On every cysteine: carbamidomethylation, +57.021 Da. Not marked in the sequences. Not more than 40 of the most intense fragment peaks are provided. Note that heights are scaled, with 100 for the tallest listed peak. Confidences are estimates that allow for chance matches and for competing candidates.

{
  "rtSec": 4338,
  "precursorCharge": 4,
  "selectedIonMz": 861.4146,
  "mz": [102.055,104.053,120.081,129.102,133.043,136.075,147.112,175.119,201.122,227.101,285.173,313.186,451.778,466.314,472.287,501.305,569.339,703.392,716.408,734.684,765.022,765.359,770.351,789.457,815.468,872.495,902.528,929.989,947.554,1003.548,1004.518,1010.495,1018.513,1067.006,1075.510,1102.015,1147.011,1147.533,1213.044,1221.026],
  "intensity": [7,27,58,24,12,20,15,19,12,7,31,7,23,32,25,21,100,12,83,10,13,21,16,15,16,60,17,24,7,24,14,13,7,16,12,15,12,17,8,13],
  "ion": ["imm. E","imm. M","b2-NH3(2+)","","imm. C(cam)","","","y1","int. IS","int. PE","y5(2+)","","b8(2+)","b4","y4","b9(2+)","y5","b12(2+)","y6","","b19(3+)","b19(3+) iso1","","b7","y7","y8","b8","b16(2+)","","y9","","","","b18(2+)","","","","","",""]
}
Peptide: RVPLPPELVEQFGHMQCNCM(ox)MGVFPPISR 0.80; RVPLPPELVEQFGHMQCNCMM(ox)GVFPPISR 0.10; RVPLPPELVEQFGHM(ox)QCNCMMGVFPPISR 0.05
The peaks do not settle the modification site.

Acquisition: The origin of the sample is Homo sapiens. Experimental condition: material: ejaculated spermatozoa. Proteolysis was carried out with trypsin. The experiment used HCD for fragmentation.